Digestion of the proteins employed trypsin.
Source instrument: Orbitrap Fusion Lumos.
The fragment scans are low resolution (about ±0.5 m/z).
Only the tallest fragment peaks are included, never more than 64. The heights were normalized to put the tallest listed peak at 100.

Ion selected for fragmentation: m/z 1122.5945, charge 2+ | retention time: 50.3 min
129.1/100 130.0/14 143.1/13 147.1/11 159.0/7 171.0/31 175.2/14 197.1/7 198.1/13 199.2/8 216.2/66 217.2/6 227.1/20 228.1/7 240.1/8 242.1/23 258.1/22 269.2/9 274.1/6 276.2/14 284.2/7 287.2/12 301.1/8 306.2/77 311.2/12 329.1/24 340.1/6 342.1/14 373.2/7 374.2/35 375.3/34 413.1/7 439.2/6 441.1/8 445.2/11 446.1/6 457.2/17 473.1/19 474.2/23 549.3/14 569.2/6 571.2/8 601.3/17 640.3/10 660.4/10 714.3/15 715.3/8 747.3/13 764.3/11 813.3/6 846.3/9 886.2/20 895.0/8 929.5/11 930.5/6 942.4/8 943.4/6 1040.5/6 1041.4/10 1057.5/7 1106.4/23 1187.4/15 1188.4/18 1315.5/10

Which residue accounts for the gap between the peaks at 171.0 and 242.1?
The match is alanine (A): gap 71.1, residue mass 71.0.

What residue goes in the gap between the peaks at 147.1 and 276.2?
Here the gap is 129.1, a match for glutamate (E) with its residue mass of 129.0.

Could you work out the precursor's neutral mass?
Neutral mass = 2 × (m/z − 1.00728) = 2243.174 Da.

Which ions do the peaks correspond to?
129.1  y1-H2O
143.1  a2
147.1  y1
171.0  b2
242.1  b3
258.1  y2-H2O
276.2  y2
301.1  a4
311.2  b4-H2O
329.1  b4
439.2  b5-H2O
457.2  b5
474.2  y4
571.2  y5-H2O
660.4  y6
747.3  y7
813.3  b8-NH3
846.3  y8
929.5  b9
930.5  b9 iso1
1040.5  b10-NH3
1057.5  b10
1187.4  y11
1315.5  y12

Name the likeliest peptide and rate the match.
1) VAASKPEFVKPEDVSADVVEK (0.99)

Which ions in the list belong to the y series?
y1, y2, y4, y6, y7, y8, y11 and y12.

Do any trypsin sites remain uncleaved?
No missed cleavages.

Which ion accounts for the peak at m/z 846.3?
Peak at m/z 846.3, assigned y8: the last 8 residues (VSADVVEK), charge 1+.

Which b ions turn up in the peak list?
b2, b3, b4, b5, b9 and b10.